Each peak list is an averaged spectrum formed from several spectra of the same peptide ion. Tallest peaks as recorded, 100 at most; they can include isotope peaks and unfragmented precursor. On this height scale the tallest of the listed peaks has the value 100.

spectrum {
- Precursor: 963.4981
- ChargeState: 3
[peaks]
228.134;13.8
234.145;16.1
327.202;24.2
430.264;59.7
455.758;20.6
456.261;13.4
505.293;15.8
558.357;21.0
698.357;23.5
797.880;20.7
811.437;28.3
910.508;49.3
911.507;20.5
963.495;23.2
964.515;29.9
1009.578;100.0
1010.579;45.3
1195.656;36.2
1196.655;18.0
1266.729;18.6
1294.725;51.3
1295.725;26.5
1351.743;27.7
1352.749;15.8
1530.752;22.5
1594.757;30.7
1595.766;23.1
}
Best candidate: RLQNADLVVWVGPEM[Oxidation]EAFMQKPVSK [0.50] or RLQNADLVVWVGPEMEAFM[Oxidation]QKPVSK [0.35]
Positional isomers that this scan does not fully resolve.
Source protein: High-affinity zinc uptake system protein ZnuA (znuA, P39172) | Protein positions: 71-95 | Taxon: Escherichia coli
Fragment assignments for the first candidate:
  234.145 y2 +SK
  430.264 y4 +PV
  558.357 y5 +K
  1594.757 y14
  797.880 y14^2
  698.357 b6
  811.437 b7 +L
  910.508 b8 +V
  455.758 b8^2
  1009.578 b9 +V
  505.293 b9^2
  1195.656 b10 +W
  1294.725 b11 +V
  1351.743 b12 +G
  1530.752 y14-CH4SO
  1266.729 a11
  963.495 prec^3
  456.261 b8^2 isotope
  911.507 b8 isotope
  1010.579 b9 isotope
  1196.655 b10 isotope
  1295.725 b11 isotope
  1352.749 b12 isotope
  1595.766 y14 isotope

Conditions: Material from Escherichia coli was analysed. Fragmented by HCD.